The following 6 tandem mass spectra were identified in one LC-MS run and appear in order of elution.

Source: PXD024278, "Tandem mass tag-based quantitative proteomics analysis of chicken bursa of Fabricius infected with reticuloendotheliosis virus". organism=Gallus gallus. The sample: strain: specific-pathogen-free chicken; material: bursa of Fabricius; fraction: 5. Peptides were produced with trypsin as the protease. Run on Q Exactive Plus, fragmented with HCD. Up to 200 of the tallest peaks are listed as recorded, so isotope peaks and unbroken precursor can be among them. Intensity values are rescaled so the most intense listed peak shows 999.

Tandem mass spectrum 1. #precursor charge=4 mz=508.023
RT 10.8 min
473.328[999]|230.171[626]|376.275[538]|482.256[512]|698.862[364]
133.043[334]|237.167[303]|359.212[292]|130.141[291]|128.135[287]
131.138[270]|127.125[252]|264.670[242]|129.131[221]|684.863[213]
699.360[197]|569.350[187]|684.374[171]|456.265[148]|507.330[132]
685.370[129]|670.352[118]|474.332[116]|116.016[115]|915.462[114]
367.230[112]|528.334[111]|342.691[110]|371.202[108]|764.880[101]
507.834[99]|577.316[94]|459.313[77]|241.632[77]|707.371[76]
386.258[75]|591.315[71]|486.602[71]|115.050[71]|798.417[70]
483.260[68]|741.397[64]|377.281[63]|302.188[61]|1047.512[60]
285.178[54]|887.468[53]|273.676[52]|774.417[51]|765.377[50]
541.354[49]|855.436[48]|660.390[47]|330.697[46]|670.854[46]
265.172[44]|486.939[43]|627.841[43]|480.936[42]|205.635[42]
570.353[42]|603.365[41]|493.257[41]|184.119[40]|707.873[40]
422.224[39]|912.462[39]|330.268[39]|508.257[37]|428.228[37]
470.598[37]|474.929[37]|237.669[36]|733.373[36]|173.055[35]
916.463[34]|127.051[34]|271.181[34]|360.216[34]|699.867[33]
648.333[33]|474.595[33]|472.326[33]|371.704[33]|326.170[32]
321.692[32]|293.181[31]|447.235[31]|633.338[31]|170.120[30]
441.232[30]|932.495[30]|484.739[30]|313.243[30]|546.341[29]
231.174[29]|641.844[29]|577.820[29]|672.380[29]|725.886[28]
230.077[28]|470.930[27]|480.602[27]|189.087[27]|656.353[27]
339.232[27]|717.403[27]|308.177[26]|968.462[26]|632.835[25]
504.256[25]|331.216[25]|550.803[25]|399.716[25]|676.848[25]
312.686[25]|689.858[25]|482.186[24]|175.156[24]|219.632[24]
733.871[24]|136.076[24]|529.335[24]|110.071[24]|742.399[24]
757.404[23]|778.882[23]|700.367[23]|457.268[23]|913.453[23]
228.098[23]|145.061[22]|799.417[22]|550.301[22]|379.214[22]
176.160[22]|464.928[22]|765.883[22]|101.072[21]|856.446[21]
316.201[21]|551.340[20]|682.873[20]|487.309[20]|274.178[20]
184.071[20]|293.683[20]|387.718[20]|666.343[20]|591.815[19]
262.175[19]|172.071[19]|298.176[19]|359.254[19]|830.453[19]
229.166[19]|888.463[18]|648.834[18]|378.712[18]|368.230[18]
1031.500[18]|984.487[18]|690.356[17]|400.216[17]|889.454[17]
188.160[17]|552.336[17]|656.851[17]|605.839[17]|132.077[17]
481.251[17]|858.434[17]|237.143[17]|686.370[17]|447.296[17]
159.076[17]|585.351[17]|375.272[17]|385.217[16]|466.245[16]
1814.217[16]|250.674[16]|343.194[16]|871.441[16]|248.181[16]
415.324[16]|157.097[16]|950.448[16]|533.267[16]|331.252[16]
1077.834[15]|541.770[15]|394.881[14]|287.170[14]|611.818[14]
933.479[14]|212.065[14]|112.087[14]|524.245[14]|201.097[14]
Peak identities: 376.275 (y1) | 473.328 (y2) | 237.167 (y2++) | 725.886 (y11++) | 774.417 (y12++) | 367.230 (b1) | 184.119 (b1++) | 482.256 (b2) | 241.632 (b2++) | 666.343 (b4) | 493.257 (b6++) | 591.315 (b8++) | 641.844 (b9++) | 428.228 (b9+++) | 670.352 (b10++) | 447.235 (b10+++) | 698.862 (b11++) | 466.245 (b11+++) | 778.882 (b12++) | 359.254 (y1-NH3) | 648.333 (b4-H2O) | 484.739 (b6-NH3++) | 533.267 (b7-NH3++) | 632.835 (b9-H2O++) | 689.858 (b11-H2O++) | 339.232 (a1) | 115.050 (int(GG)) | 159.076 (int(TG)) | 298.176 (int(PVT)) | 504.256 (int(PSYR)) | 110.071 (H immonium) | 112.087 (R-NH3 immonium) | 133.043 (C(cam) immonium) | 136.076 (Y immonium) | 230.171 (whole tag) | 127.125 (tag reporter) | 128.135 (tag reporter) | 129.131 (tag reporter) | 130.141 (tag reporter) | 131.138 (tag reporter) | 231.174 (whole tag iso1) | 237.669 (y2++ iso1) | 368.230 (b1 iso1) | 377.281 (y1 iso1) | 474.332 (y2 iso1) | 483.260 (b2 iso1) | 591.815 (b8++ iso1) | 633.338 (b9-H2O++ iso1) | 670.854 (b10++ iso1) | 690.356 (b11-H2O++ iso1) | 699.360 (b11++ iso1) | 699.867 (b11++ iso2) | 700.367 (b11++ iso3)
Putative IDs: {"[+229.1629]-HDPSYRPVTGGC[+57.0215]PK[+229.1629]": "99%"}
Chemical formula: C83[13C]8H143N23[15N]2O25S; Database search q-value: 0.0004

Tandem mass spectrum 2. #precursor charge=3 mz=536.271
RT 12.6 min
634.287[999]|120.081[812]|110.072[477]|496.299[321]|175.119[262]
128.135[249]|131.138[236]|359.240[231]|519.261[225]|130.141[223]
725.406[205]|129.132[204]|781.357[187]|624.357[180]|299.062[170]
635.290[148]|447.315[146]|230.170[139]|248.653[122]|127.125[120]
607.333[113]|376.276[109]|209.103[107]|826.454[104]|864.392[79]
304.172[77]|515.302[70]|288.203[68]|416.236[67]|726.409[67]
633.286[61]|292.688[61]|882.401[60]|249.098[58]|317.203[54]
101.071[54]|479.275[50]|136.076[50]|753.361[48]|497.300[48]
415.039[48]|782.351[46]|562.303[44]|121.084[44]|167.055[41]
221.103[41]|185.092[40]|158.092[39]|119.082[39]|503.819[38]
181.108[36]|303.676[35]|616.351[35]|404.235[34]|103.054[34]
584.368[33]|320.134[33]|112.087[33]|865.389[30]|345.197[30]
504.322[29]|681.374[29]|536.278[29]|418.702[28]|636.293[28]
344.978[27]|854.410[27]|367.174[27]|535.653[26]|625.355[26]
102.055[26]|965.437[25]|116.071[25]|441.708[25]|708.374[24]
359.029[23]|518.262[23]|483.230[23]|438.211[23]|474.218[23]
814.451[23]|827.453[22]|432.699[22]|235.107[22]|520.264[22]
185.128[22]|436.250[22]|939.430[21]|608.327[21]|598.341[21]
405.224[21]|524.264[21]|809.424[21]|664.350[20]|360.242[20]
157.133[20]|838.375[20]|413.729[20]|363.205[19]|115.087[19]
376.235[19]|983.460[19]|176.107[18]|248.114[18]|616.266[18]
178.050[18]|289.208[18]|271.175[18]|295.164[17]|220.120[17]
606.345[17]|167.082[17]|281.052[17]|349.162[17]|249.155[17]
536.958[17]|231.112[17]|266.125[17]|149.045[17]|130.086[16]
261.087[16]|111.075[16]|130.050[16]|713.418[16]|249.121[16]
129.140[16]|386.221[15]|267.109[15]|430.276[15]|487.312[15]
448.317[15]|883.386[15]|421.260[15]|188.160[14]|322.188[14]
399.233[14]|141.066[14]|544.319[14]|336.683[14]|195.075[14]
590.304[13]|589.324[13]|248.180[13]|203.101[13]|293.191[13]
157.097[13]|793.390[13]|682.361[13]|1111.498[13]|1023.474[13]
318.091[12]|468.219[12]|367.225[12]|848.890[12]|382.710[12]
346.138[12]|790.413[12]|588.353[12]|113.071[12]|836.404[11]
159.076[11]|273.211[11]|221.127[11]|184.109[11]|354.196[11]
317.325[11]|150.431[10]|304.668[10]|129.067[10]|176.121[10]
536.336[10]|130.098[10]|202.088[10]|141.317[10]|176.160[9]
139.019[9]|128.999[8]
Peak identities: 175.119 (y1) | 288.203 (y2) | 359.240 (y3) | 496.299 (y4) | 248.653 (y4++) | 624.357 (y5) | 725.406 (y6) | 363.205 (y6++) | 826.454 (y7) | 413.729 (y7++) | 317.203 (b1) | 404.235 (b2) | 519.261 (b3) | 634.287 (b4) | 781.357 (b5) | 882.401 (b6) | 983.460 (b7) | 158.092 (y1-NH3) | 271.175 (y2-NH3) | 479.275 (y4-NH3) | 607.333 (y5-NH3) | 304.172 (y5-NH3++) | 708.374 (y6-NH3) | 809.424 (y7-NH3) | 386.221 (b2-H2O) | 864.392 (b6-H2O) | 965.437 (b7-H2O) | 376.235 (a2) | 753.361 (a5) | 854.410 (a6) | 157.133 (int(AL-CO)) | 181.108 (int(HA-CO)) | 185.092 (int(TT-H2O)) | 185.128 (int(AL)) | 203.101 (int(TT)) | 209.103 (int(HA)) | 266.125 (int(QH)) | 318.091 (int(SDD)) | 322.188 (int(HAL)) | 349.162 (int(TQH-H2O)) | 367.174 (int(TQH)) | 438.211 (int(TQHA)) | 468.219 (int(TTQH)) | 101.071 (Q immonium) | 110.072 (H immonium) | 112.087 (R-NH3 immonium) | 120.081 (F immonium) | 230.170 (whole tag) | 127.125 (tag reporter) | 128.135 (tag reporter) | 129.132 (tag reporter) | 129.140 (tag reporter) | 130.141 (tag reporter) | 131.138 (tag reporter) | 111.075 (H immonium iso1) | 121.084 (F immonium iso1) | 176.121 (y1 iso1) | 249.155 (y4++ iso1) | 289.208 (y2 iso1) | 360.242 (y3 iso1) | 497.300 (y4 iso1) | 520.264 (b3 iso1) | 625.355 (y5 iso1) | 635.290 (b4 iso1) | 636.293 (b4 iso2) | 726.409 (y6 iso1) | 827.453 (y7 iso1) | 865.389 (b6-H2O iso1)
Putative IDs: {"[+229.1629]-SSDDFTTQHALR": "99%"}
Chemical formula: C65[13C]4H108N19[15N]O24; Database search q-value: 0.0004

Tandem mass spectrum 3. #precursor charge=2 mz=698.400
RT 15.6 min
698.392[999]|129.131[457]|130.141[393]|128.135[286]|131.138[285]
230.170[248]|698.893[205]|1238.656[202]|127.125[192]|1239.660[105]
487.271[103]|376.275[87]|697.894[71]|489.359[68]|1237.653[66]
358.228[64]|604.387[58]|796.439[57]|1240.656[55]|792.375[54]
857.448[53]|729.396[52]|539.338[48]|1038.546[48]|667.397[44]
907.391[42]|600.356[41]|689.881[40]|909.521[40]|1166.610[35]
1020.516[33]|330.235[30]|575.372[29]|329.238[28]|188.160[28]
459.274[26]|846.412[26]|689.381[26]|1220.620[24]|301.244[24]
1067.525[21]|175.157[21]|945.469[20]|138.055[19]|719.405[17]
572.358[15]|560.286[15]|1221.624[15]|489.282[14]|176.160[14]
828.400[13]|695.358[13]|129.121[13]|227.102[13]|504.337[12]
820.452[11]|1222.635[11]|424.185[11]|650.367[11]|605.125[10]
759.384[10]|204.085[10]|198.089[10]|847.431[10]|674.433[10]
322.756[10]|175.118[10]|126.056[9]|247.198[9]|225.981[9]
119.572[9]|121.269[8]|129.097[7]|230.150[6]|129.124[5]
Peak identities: 376.275 (y1) | 539.338 (y2) | 667.397 (y3) | 796.439 (y4) | 909.521 (y5) | 358.228 (b1) | 487.271 (b2) | 600.356 (b3) | 729.396 (b4) | 857.448 (b5) | 1020.516 (b6) | 650.367 (y3-NH3) | 330.235 (a1) | 459.274 (a2) | 572.358 (a3) | 689.881 (prec-NH3++) | 698.392 (prec++) | 230.170 (whole tag) | 127.125 (tag reporter) | 128.135 (tag reporter) | 129.131 (tag reporter) | 130.141 (tag reporter) | 131.138 (tag reporter) | 698.893 (prec++ iso1)
Putative IDs: {"[+229.1629]-QEIEQYK[+229.1629]": "99%"}
Chemical formula: C57[13C]8H104N12[15N]2O19; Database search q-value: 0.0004; Protein: Interferon induced protein 35 (IFI35, A0A8V0ZNC1)
Probable co-eluting peptide: [+229.1629]-NTDQASMPENTVAQK[+229.1629] (3+, m/z 698.03): 504.337 (y2) | 560.286 (b3) | 575.372 (y3) | 759.384 (b5) | 846.412 (b6)

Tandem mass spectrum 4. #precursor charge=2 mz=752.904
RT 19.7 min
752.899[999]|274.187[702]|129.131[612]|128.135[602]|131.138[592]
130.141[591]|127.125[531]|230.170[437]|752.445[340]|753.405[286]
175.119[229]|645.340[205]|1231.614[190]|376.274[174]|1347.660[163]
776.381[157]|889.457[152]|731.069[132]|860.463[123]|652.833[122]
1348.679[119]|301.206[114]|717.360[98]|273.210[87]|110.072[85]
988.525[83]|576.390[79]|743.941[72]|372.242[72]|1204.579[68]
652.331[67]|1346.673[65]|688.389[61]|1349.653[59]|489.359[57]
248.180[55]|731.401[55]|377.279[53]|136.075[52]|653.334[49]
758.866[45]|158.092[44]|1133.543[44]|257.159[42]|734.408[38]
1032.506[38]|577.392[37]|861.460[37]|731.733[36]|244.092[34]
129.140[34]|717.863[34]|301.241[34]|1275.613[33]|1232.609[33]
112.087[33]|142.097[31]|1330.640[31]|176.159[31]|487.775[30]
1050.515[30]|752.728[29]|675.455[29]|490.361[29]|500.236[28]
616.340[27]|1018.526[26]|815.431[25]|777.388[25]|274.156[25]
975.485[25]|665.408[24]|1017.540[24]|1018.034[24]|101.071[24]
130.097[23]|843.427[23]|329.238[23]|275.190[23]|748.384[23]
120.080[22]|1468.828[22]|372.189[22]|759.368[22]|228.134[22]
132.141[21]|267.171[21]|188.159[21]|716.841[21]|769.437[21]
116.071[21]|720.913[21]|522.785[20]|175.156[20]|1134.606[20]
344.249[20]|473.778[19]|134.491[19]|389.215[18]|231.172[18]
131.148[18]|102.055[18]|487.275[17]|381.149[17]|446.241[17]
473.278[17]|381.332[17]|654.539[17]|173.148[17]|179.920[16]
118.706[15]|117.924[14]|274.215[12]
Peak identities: 175.119 (y1) | 274.187 (y2) | 389.215 (y3) | 616.340 (y5) | 860.463 (y7) | 975.485 (y8) | 1032.506 (y9) | 1133.543 (y10) | 1204.579 (y11) | 301.206 (b1) | 372.242 (b2) | 645.340 (b5) | 776.381 (b6) | 889.457 (b7) | 988.525 (b8) | 1231.614 (b10) | 158.092 (y1-NH3) | 257.159 (y2-NH3) | 372.189 (y3-NH3) | 500.236 (y4-NH3) | 843.427 (y7-NH3) | 273.210 (a1) | 344.249 (a2) | 748.384 (a6) | 752.899 (prec++) | 228.134 (int(VQ)) | 244.092 (int(QD)) | 101.071 (Q immonium) | 112.087 (R-NH3 immonium) | 230.170 (whole tag) | 127.125 (tag reporter) | 128.135 (tag reporter) | 129.131 (tag reporter) | 129.140 (tag reporter) | 130.141 (tag reporter) | 131.138 (tag reporter) | 131.148 (tag reporter) | 132.141 (tag reporter iso1) | 231.172 (whole tag iso1) | 274.215 (a1 iso1) | 275.190 (y2 iso1) | 753.405 (prec++ iso1) | 777.388 (b6 iso1) | 861.460 (y7 iso1) | 1232.609 (b10 iso1)
Putative IDs: {"[+229.1629]-AATGDMIVQDVR": "99%"}
Chemical formula: C60[13C]4H110N17[15N]O21S; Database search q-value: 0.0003; Protein: Phenazine biosynthesis like protein domain containing (PBLD, A0A8V0ZSL1)

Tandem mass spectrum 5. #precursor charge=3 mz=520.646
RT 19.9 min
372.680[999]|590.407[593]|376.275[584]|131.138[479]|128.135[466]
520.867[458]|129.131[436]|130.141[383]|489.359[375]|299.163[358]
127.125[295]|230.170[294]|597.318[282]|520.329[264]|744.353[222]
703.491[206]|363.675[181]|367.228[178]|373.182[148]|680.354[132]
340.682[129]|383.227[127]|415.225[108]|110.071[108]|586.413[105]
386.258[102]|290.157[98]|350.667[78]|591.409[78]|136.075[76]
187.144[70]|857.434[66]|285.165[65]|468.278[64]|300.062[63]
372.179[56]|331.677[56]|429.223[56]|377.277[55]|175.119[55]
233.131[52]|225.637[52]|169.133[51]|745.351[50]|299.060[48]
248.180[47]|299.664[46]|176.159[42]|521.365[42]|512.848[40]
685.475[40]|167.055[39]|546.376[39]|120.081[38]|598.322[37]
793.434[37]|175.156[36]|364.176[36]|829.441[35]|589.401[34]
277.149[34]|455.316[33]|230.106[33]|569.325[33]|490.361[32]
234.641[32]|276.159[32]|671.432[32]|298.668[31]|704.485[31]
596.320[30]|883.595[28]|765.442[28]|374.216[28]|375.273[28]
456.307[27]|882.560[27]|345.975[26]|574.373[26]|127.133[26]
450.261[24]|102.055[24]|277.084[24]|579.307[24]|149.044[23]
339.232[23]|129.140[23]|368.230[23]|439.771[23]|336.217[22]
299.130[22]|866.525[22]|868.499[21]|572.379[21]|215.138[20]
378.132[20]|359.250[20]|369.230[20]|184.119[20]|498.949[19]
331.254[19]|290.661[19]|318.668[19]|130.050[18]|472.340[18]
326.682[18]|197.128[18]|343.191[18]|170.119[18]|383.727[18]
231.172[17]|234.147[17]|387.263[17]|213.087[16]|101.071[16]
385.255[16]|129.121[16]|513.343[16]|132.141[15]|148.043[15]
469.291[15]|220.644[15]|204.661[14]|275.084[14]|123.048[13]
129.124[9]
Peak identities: 376.275 (y1) | 489.359 (y2) | 590.407 (y3) | 703.491 (y4) | 367.228 (b1) | 184.119 (b1++) | 468.278 (b2) | 234.641 (b2++) | 597.318 (b3) | 299.163 (b3++) | 744.353 (b4) | 372.680 (b4++) | 857.434 (b5) | 429.223 (b5++) | 359.250 (y1-NH3) | 685.475 (y4-H2O) | 450.261 (b2-H2O) | 225.637 (b2-H2O++) | 579.307 (b3-H2O) | 290.157 (b3-H2O++) | 680.354 (b4-CH4SO) | 363.675 (b4-H2O++) | 793.434 (b5-CH4SO) | 339.232 (a1) | 569.325 (a3) | 829.441 (a5) | 187.144 (int(LT-CO)) | 197.128 (int(LT-H2O)) | 215.138 (int(LT)) | 277.084 (int(EM[+15.9949])) | 378.132 (int(TEM[+15.9949])) | 102.055 (E immonium) | 110.071 (H immonium) | 230.170 (whole tag) | 127.125 (tag reporter) | 127.133 (tag reporter) | 128.135 (tag reporter) | 129.124 (tag reporter) | 129.131 (tag reporter) | 129.140 (tag reporter) | 130.141 (tag reporter) | 131.138 (tag reporter) | 132.141 (tag reporter iso1) | 231.172 (whole tag iso1) | 290.661 (b3-H2O++ iso1) | 299.664 (b3++ iso1) | 364.176 (b4-H2O++ iso1) | 368.230 (b1 iso1) | 373.182 (b4++ iso1) | 377.277 (y1 iso1) | 490.361 (y2 iso1) | 591.409 (y3 iso1) | 598.322 (b3 iso1) | 745.351 (b4 iso1)
Putative IDs: {"[+229.1629]-HTEM[+15.9949]ILTLK[+229.1629]": "99%"}
Chemical formula: C64[13C]8H124N14[15N]2O19S; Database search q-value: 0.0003; Protein: Lens epithelium-derived growth factor (PSIP1, Q5XXA9)

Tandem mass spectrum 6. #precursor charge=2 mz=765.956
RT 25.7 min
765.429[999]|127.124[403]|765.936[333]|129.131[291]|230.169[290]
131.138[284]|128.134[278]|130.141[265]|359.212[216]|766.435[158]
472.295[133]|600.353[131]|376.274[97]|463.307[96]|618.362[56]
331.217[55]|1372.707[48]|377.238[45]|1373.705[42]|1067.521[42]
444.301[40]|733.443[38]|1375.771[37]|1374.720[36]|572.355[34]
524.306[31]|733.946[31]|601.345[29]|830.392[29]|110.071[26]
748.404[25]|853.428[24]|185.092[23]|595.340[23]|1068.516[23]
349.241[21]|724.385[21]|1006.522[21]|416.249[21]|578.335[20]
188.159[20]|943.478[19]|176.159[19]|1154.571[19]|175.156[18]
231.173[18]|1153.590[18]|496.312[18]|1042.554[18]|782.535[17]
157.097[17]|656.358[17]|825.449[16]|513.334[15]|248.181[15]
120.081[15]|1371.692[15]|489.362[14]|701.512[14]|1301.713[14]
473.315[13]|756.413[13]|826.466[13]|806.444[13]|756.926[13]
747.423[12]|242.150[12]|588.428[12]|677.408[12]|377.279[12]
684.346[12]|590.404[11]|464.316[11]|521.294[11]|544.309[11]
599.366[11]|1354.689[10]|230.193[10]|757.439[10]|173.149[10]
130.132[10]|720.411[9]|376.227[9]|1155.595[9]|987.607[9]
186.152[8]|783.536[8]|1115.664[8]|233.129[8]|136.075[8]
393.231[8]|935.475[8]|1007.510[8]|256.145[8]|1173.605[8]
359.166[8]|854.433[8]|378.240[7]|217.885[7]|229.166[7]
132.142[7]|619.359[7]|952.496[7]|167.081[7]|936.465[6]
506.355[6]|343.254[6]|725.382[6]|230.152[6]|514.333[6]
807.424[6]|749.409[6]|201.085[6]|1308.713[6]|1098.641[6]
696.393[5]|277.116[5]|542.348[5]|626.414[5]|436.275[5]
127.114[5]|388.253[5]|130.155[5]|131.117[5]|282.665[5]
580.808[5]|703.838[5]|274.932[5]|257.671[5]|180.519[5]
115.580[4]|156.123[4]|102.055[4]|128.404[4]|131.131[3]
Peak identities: 376.274 (y1) | 489.362 (y2) | 588.428 (y3) | 701.512 (y4) | 987.607 (y7) | 1115.664 (y8) | 416.249 (b1) | 544.309 (b2) | 830.392 (b5) | 943.478 (b6) | 1042.554 (b7) | 1098.641 (y8-NH3) | 388.253 (a1) | 757.439 (prec-NH3++) | 230.169 (whole tag) | 127.124 (tag reporter) | 128.134 (tag reporter) | 129.131 (tag reporter) | 130.132 (tag reporter) | 130.141 (tag reporter) | 131.131 (tag reporter) | 131.138 (tag reporter) | 132.142 (tag reporter iso1) | 231.173 (whole tag iso1) | 377.279 (y1 iso1)
Putative IDs: {"[+229.1629]-WQGNDIVIK[+229.1629]": "90%"}
Chemical formula: C65[13C]8H117N15[15N]2O18; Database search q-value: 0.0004; Protein: Scaffold protein ILK (ILK, Q9DF58)
Probable co-eluting peptide: [+229.1629]-FFAEEVDSK[+229.1629] (2+, m/z 765.42): 463.307 (y2) | 524.306 (b2) | 578.335 (y3) | 595.340 (b3) | 677.408 (y4) | 724.385 (b4) | 806.444 (y5) | 853.428 (b5) | 952.496 (b6) | 1006.522 (y7) | 1067.521 (b7) | 1153.590 (y8)